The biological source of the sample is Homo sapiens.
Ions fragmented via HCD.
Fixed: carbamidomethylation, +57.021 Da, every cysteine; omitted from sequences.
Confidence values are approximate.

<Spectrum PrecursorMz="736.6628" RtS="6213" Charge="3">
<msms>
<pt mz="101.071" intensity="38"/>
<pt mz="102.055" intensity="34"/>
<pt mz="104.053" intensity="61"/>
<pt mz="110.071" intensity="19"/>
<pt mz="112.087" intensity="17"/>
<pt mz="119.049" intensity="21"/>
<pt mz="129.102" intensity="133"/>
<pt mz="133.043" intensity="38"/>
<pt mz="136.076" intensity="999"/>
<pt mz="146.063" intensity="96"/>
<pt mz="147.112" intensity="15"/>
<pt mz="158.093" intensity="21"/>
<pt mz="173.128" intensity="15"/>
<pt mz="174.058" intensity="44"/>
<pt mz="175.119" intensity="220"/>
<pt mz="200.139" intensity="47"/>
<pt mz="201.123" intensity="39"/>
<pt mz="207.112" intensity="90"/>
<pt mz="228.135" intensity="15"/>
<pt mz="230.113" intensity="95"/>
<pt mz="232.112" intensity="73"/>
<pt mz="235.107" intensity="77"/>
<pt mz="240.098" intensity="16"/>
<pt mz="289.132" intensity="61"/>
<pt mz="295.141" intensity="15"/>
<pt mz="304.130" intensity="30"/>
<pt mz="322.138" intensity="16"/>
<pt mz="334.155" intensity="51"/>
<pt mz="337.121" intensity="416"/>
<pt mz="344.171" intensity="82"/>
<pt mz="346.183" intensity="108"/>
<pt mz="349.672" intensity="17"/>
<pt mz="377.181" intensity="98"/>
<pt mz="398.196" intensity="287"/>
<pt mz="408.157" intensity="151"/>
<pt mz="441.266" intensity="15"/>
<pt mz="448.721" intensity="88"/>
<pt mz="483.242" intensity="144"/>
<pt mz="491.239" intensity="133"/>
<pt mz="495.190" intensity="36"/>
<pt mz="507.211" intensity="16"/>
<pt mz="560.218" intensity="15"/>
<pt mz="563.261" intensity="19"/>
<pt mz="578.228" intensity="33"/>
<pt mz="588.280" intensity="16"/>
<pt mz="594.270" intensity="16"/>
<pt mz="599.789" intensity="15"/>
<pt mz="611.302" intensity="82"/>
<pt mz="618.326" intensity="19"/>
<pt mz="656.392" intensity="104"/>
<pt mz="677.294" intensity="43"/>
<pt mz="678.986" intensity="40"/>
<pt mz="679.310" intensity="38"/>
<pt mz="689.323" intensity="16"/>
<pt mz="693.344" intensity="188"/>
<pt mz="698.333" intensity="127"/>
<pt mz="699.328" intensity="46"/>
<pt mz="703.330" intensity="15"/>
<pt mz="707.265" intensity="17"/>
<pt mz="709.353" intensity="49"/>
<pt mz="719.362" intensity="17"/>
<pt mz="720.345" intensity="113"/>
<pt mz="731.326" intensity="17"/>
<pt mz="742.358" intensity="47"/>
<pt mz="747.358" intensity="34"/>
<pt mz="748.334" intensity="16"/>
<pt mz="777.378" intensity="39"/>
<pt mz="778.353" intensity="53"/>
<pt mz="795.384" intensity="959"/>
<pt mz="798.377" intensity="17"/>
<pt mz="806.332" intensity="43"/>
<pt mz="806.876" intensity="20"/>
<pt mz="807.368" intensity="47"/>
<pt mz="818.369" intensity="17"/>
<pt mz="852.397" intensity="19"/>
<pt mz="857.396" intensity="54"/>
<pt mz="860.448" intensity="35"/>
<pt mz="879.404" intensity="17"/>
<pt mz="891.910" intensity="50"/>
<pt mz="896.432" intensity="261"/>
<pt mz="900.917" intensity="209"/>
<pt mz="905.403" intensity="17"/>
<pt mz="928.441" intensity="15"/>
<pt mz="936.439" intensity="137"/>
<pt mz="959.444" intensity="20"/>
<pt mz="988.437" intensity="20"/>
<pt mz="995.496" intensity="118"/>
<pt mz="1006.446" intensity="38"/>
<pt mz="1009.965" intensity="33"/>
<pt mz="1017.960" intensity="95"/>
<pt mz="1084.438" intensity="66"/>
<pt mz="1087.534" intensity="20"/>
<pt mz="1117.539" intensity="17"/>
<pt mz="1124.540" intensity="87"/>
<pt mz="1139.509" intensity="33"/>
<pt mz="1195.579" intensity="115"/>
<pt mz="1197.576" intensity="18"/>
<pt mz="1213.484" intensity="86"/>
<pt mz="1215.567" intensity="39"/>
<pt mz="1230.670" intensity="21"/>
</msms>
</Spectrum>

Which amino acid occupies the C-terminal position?
R = arginine.

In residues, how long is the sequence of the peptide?
Length: 19 residues.

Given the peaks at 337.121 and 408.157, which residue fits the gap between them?
The distance between the peaks is 71.036, which fits the residue mass of alanine (A), 71.037.

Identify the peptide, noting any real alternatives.
[+42.0106]-MYASTECKAEVTPSQHGNR, 0.99

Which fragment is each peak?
[(101.071, "imm(Q)"), (102.055, "imm(E)"), (104.053, "imm(M)"), (110.071, "imm(H)"), (112.087, "imm(R-17)"), (133.043, "imm(C(cam))"), (136.076, "imm(Y)"), (146.063, "a1"), (158.093, "y1-17"), (173.128, "int VT-28"), (174.058, "b1"), (175.119, "y1"), (200.139, "int KA"), (201.123, "int VT"), (207.112, "int YA-28"), (235.107, "int YA"), (289.132, "int CK"), (304.130, "int YAS-18"), (322.138, "int YAS"), (337.121, "b2"), (346.183, "y3"), (349.672, "y6^2"), (398.196, "y7^2"), (408.157, "b3"), (448.721, "y8^2"), (483.242, "y4"), (495.190, "b4"), (507.211, "b8^2"), (578.228, "b5-18"), (594.270, "y5-17"), (611.302, "y5"), (698.333, "y6"), (707.265, "b6-18"), (742.358, "y13^2"), (777.378, "y7-18"), (778.353, "y7-17"), (795.384, "y7"), (806.876, "y14^2"), (857.396, "y15^2"), (879.404, "y8-17"), (891.910, "y16-18^2"), (896.432, "y8"), (900.917, "y16^2"), (936.439, "y17^2"), (995.496, "y9"), (1017.960, "y18^2"), (1084.438, "b9"), (1124.540, "y10"), (1195.579, "y11"), (1213.484, "b10")]

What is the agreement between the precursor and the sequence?
The theoretical m/z is 736.6651, which gives an error of -3.2 ppm.